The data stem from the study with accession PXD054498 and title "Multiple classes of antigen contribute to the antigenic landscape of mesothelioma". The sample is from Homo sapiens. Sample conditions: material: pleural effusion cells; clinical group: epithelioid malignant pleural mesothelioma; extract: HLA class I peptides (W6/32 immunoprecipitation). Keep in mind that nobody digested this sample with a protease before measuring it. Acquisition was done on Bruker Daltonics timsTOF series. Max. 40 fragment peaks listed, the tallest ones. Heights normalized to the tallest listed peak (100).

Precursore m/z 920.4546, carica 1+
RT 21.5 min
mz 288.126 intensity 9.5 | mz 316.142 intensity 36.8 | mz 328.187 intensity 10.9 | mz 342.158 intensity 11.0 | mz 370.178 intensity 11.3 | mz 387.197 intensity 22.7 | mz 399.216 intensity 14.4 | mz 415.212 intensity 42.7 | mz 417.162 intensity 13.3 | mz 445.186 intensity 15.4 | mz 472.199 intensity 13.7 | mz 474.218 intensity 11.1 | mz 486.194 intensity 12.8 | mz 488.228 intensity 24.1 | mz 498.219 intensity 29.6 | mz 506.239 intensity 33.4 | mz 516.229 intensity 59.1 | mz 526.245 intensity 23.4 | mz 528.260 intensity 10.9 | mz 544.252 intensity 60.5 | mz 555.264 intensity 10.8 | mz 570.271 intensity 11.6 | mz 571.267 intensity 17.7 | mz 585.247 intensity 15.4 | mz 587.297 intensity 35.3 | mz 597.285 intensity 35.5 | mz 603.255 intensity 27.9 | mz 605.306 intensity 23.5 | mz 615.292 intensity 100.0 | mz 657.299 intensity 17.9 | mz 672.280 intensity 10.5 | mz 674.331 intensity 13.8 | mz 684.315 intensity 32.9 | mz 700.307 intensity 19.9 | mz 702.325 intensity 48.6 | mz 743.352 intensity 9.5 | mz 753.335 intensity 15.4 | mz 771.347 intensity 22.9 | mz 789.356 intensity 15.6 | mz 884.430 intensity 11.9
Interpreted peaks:
506.239  y5+
605.306  y6+
316.142  b3+
415.212  b4+
544.252  b5+
615.292  b6+
702.325  b7+
789.356  b8+
488.228  y5-H2O+
587.297  y6-H2O+
526.245  b5-H2O+
597.285  b6-H2O+
684.315  b7-H2O+
771.347  b8-H2O+
674.331  a7+
328.187  internal EVV
399.216  internal VVEA
Suggested sequence: SEVVEASSL
Conf.: very high, 99%
Alternatives: none
Elemental formula: C38H65N9O17; Precursor error: -2.7 ppm; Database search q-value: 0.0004; Precursor neutral mass: 919.447 Da; Order taken from the database: S1-V3